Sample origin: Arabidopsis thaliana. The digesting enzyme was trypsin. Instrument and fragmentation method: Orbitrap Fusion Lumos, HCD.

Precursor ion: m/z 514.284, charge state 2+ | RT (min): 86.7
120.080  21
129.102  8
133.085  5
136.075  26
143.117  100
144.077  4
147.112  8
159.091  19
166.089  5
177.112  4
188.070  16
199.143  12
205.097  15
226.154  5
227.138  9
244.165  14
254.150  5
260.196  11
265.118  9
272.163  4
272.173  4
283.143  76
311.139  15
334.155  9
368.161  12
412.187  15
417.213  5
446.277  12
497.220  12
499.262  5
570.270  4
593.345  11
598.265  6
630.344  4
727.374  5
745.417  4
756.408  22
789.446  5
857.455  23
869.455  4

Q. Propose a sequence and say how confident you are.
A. (cam)-ITYFWIK (probable, 90%)

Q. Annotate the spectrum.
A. 120.080 -> imm. F, 129.102 -> y1-H2O, 136.075 -> imm. Y, 143.117 -> a1, 147.112 -> y1, 159.091 -> imm. W, 244.165 -> a2, 254.150 -> b2-H2O, 260.196 -> y2, 265.118 -> internal TY, 272.163 -> b2, 283.143 -> internal YF-CO, 311.139 -> internal YF, 334.155 -> internal FW, 412.187 -> internal TYF, 417.213 -> b3-H2O, 446.277 -> y3, 497.220 -> internal YFW, 593.345 -> y4, 598.265 -> internal TYFW, 756.408 -> y5, 857.455 -> y6